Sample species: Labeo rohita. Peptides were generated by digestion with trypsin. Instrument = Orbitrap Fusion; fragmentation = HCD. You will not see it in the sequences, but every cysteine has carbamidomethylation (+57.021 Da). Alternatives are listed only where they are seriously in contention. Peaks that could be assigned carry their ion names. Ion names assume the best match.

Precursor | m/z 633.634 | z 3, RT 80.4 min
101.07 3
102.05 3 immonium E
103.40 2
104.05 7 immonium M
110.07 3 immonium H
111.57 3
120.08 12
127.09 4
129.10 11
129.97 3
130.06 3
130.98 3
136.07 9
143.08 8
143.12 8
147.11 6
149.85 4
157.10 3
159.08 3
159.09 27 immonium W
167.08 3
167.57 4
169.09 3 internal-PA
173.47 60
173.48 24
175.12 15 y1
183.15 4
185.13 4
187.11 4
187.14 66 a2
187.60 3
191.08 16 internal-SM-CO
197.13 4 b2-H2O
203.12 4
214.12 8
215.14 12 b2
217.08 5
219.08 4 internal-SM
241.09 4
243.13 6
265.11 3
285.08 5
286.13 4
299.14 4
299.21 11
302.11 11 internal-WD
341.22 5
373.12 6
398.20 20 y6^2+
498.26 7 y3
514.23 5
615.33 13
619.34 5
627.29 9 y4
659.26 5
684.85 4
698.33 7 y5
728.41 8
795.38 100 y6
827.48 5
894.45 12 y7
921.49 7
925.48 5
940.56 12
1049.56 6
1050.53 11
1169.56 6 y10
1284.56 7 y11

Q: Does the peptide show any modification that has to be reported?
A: No, there is none to report.

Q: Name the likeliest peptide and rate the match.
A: TLWDVDGSMVPAEWHR
Probability: 0.99